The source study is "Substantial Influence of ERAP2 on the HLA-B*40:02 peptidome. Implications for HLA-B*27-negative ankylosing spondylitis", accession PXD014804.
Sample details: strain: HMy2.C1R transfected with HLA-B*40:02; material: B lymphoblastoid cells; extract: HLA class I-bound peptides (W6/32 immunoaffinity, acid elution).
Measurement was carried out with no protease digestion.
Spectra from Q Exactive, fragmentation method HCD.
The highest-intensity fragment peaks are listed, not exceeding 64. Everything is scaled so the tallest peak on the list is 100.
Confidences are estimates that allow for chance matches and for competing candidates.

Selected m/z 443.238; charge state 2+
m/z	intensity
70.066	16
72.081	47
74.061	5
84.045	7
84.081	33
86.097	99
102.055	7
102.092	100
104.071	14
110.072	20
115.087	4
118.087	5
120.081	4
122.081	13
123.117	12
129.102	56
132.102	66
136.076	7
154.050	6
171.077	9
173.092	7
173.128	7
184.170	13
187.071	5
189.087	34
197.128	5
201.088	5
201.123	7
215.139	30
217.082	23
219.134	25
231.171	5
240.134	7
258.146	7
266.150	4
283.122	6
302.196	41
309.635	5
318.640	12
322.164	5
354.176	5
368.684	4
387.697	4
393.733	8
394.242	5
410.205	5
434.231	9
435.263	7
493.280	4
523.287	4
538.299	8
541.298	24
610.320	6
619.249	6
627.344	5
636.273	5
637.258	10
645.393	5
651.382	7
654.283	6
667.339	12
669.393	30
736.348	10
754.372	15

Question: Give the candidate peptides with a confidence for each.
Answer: SEKPPAGSI
ID confidence: 99%
Not ruled out: none

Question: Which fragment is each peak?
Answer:
* 132.102 = y1
* 219.134 = y2
* 541.298 = y6
* 669.393 = y7
* 217.082 = b2
* 610.320 = b6
* 667.339 = b7
* 754.372 = b8
* 201.123 = y2-H2O
* 258.146 = y3-H2O
* 523.287 = y6-H2O
* 651.382 = y7-H2O
* 368.684 = b8-H2O^2+
* 189.087 = a2
* 434.231 = p-H2O^2+
* 266.150 = int PPA
* 394.242 = int KPPA
* 410.205 = int PPAGS
* 70.066 = immonium P
* 84.045 = immonium E-H2O
* 84.081 = immonium K-NH3
* 86.097 = immonium L/I
* 102.055 = immonium E

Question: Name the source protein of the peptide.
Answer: Ribosomal RNA processing protein 1 homolog A (RRP1, P56182), residues 265 to 273.

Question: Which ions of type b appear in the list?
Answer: b2, b6, b7 and b8.

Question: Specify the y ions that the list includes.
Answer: y1, y2, y6 and y7.